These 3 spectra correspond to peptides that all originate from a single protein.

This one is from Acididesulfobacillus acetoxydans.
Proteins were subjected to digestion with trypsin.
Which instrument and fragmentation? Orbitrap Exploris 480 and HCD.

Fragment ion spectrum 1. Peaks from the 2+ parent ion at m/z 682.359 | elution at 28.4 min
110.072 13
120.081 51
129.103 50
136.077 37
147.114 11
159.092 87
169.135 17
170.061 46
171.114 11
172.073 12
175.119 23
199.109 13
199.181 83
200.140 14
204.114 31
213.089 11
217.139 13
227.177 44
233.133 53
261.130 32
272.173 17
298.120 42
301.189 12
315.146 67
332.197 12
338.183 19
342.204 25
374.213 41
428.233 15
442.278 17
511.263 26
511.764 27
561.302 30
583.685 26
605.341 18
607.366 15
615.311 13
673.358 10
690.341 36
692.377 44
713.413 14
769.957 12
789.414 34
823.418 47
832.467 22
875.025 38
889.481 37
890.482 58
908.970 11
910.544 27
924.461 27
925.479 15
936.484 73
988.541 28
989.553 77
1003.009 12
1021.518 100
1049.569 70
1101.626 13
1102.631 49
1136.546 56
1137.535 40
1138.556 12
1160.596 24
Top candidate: WQIFVETQGQK 99%
Assigned peaks:
  120.081 imm(F)
  129.103 y1-H2O
  147.114 y1
  159.092 imm(W)
  298.120 b2-NH3
  315.146 b2
  332.197 y3
  428.233 b3
  561.302 y5
  673.358 precursor-H2O²⁺
  690.341 y6
  789.414 y7
  936.484 y8
  1049.569 y9
  1160.596 y10-NH3

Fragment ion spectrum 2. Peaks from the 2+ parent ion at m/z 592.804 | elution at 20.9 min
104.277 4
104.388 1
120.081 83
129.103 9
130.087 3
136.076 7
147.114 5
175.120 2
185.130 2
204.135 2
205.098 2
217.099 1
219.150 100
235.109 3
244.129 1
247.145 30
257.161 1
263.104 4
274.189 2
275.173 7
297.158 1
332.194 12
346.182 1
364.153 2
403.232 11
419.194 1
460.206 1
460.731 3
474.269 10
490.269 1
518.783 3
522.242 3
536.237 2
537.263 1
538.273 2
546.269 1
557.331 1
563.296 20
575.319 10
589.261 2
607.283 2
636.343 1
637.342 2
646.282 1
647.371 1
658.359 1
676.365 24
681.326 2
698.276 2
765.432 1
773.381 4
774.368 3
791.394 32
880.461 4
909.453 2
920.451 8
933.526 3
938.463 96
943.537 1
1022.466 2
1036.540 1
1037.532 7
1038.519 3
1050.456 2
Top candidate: FVFDTTAAGQK 99%
Assigned peaks:
  120.081 imm(F)
  129.103 y1-H2O
  130.087 y1-NH3
  147.114 y1
  219.150 a2
  235.109 int(FD-CO)
  244.129 int(TAA)
  247.145 b2
  257.161 y2-H2O
  263.104 int(FD)
  275.173 y2
  332.194 y3
  364.153 int(FDT)
  403.232 y4
  460.731 y9-H2O²⁺
  474.269 y5
  575.319 y6
  658.359 y7-H2O
  676.365 y7
  773.381 y8-H2O
  774.368 y8-NH3
  791.394 y8
  920.451 y9-H2O
  938.463 y9
  1037.532 y10

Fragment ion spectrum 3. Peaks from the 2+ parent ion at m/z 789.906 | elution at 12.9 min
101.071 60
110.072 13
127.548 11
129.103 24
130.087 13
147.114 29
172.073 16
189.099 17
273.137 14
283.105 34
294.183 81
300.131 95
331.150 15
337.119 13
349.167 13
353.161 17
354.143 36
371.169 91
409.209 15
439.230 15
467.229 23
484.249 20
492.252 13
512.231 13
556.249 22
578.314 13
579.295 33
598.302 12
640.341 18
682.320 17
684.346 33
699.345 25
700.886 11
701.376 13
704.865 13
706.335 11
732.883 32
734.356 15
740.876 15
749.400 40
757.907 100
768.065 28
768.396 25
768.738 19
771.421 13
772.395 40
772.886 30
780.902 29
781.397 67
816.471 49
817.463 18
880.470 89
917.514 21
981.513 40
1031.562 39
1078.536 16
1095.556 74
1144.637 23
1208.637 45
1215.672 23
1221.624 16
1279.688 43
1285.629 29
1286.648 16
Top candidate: NGQALNTPVKM[Oxidation]DFK 99%
Assigned peaks:
  101.071 imm(Q)
  129.103 y1-H2O
  130.087 y1-NH3
  147.114 y1
  172.073 b2
  283.105 b3-NH3
  294.183 y2
  300.131 b3
  353.161 b4-H2O
  354.143 b4-NH3
  371.169 b4
  409.209 y3
  467.229 b5-NH3
  484.249 b5
  556.249 y4
  598.302 b6
  640.341 y11²⁺
  682.320 b7-NH3
  684.346 y5
  699.345 b7
  700.886 y13-CH4SO²⁺
  732.883 y13²⁺
  734.356 int(PVKM[Oxidation]DF)
  757.907 precursor-CH4SO²⁺
  780.902 precursor-H2O²⁺
  781.397 precursor-NH3²⁺
  816.471 y7-CH4SO
  880.470 y7
  917.514 y8-CH4SO
  981.513 y8
  1031.562 y9-CH4SO
  1078.536 y9-NH3
  1095.556 y9
  1144.637 y10-CH4SO
  1208.637 y10
  1215.672 y11-CH4SO
  1221.624 b12-CH4SO
  1279.688 y11
  1285.629 b12

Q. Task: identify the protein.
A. YtkA-like (DEACI_0716, A0A8S0XV77).

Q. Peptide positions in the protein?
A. NGQALNTPVKMDFK (79-92), WQIFVETQGQK (125-135), FVFDTTAAGQK (136-146).

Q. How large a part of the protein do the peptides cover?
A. They account for 36 of the protein's 152 residues (24%).